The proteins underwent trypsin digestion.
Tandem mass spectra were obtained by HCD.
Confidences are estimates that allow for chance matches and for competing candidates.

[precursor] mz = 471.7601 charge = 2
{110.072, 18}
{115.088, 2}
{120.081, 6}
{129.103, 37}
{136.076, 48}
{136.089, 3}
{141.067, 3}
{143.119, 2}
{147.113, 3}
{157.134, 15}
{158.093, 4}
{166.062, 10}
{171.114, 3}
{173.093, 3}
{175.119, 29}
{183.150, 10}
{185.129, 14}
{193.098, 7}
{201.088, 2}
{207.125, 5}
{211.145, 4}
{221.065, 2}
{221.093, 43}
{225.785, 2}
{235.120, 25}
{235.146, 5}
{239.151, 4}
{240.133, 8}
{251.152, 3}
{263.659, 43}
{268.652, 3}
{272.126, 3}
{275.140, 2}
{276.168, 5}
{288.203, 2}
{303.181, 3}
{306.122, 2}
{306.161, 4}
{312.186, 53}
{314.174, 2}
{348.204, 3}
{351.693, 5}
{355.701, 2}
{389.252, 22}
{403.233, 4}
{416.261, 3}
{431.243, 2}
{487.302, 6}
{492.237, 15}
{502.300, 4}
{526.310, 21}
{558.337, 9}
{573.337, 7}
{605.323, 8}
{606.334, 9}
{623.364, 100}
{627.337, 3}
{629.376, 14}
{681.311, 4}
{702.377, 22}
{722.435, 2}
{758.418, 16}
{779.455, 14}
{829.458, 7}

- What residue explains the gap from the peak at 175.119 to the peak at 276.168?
  Gap of 101.049 observed, consistent with residue mass 101.048 for threonine (T).

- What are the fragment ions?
  175.119	y1+ +R
276.168	y2+ +T
389.252	y3+ +L
526.310	y4+ +H
263.659	y4++
623.364	y5+ +P
312.186	y5++
722.435	y6+ +V
779.455	y7+ +G
221.093	b2+ +YG
158.093	y1-NH3+
606.334	y5-NH3+
303.181	y5-H2O++
193.098	a2+
207.125	int. PH-CO
235.120	int. PH
251.152	int. HL
348.204	int. PHL
110.072	imm H
136.076	imm Y

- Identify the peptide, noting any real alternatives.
  YGVPHLTR
ID confidence: 99%
Competing matches: none in contention

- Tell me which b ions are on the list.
  b2.